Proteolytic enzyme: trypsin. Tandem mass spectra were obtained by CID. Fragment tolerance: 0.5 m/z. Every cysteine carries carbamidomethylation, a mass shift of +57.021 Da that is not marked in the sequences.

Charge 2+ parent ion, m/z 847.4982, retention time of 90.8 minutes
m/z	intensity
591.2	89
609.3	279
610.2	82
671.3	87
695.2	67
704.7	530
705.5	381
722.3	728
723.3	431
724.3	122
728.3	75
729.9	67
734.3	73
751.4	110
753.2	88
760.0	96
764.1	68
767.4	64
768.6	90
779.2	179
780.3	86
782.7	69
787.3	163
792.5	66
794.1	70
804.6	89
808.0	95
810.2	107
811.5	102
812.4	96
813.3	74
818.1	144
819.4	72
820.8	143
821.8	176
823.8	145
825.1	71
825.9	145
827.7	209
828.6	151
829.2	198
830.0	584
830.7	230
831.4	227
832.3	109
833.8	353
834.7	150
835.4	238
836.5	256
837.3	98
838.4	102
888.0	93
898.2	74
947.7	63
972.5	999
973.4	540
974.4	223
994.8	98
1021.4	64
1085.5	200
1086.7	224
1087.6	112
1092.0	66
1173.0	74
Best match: DGLPLLIPSNPVALFK [90%]
Formula: C81H132N18O21 | Theoretical neutral mass: 1692.9814 Da | Precursor error: +0.2 ppm | Intensity explained: 36% | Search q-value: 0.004 | Precursor neutral mass: 1692.982 Da | Residues whose order the peaks leave open: D1-L3, P4-L6, S9-K16
Fragment ions:
591.2	89	b6-H2O
609.3	279	b6
610.2	82	b6 iso1
671.3	87	?
695.2	67	?
704.7	530	y13²⁺
705.5	381	?
722.3	728	b7
723.3	431	b7 iso1
724.3	122	?
728.3	75	?
729.9	67	?
734.3	73	?
751.4	110	?
753.2	88	?
760.0	96	?
764.1	68	?
767.4	64	?
768.6	90	?
779.2	179	?
780.3	86	?
782.7	69	?
787.3	163	?
792.5	66	?
794.1	70	?
804.6	89	?
808.0	95	?
810.2	107	?
811.5	102	?
812.4	96	?
813.3	74	?
818.1	144	?
819.4	72	b8
820.8	143	?
821.8	176	?
823.8	145	?
825.1	71	?
825.9	145	?
827.7	209	?
828.6	151	?
829.2	198	?
830.0	584	?
830.7	230	?
831.4	227	?
832.3	109	?
833.8	353	?
834.7	150	?
835.4	238	?
836.5	256	?
837.3	98	?
838.4	102	parent-H2O²⁺
888.0	93	?
898.2	74	?
947.7	63	?
972.5	999	y9
973.4	540	y9 iso1
974.4	223	?
994.8	98	?
1021.4	64	?
1085.5	200	y10
1086.7	224	?
1087.6	112	?
1092.0	66	?
1173.0	74	?